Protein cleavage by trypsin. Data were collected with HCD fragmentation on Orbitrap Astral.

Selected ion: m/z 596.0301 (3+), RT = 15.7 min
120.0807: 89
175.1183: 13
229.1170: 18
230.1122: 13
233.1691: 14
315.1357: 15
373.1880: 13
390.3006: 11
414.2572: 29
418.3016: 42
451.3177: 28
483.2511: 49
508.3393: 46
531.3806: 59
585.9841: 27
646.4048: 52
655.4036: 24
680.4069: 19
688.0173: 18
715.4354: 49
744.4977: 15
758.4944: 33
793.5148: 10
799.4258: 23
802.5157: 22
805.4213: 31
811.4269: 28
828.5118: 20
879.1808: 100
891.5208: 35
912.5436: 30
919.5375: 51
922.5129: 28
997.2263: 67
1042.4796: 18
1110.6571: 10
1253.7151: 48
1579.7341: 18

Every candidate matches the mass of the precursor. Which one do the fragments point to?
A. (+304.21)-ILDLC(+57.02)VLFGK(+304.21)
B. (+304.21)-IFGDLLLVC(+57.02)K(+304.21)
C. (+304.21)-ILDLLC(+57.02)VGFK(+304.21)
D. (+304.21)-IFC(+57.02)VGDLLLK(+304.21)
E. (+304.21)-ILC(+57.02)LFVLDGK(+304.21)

Answer A: (+304.21)-ILDLC(+57.02)VLFGK(+304.21). Matched b and y ion counts: 7 for A, 2 for B, 5 for C, 2 for D and 4 for E.

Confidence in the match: very high
Peak labels:
imm. F 120.08
b2 531.38
b3 646.40
b5 919.54
y2 508.34
b1 418.30
a5 891.52
y1 451.32
y3 655.40
LC(+57.02)V internal 373.19
a1 390.30